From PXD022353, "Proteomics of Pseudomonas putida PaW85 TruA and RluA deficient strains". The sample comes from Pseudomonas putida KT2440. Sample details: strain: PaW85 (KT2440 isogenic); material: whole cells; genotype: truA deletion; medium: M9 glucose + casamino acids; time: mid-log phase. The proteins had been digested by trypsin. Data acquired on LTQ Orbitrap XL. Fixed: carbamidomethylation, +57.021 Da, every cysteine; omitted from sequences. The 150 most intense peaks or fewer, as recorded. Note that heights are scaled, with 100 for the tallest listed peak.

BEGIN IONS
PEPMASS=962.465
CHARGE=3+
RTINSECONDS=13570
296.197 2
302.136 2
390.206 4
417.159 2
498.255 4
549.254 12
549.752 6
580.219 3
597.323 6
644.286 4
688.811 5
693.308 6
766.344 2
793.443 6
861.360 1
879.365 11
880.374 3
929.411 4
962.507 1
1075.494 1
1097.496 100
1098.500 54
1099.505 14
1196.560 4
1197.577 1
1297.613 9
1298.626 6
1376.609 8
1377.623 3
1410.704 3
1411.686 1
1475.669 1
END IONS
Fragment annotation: b3 = 302.136, y3 = 390.206, b4 = 417.159, int PVTEA = 498.255, y9 2+ = 549.254, y9 2+ isotope = 549.752, b5 = 580.219, int PVTEAV = 597.323, b6 = 693.308, y6 = 766.344, b8-H2O = 861.360, b8 = 879.365, b8 isotope = 880.374, y7 = 929.411, b10 = 1075.494, y9 = 1097.496, y9 isotope = 1098.500, y9 2nd isotope = 1099.505, y10 = 1196.560, y11 = 1297.613, y11 isotope = 1298.626, b13 = 1376.609, b13 isotope = 1377.623, y12 = 1410.704, b14 = 1475.669
Candidate sequences:
1) TAEDYLGEPVTEAVITVPAYFNDSQR (0.99)
Modified residues: none; Matched intensity: 93%; Backbone bonds with an ion: 14 of 25; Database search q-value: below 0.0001; From protein: Chaperone protein DnaK (dnaK, Q88DU2); Position in protein: 126-151; Species: Pseudomonas putida; Measured neutral mass: 2884.373 Da; Stretches of unproven order: T1-E3, G7-E8, P9-V10, T11-A13, P18-A19, F21-D23, S24-R26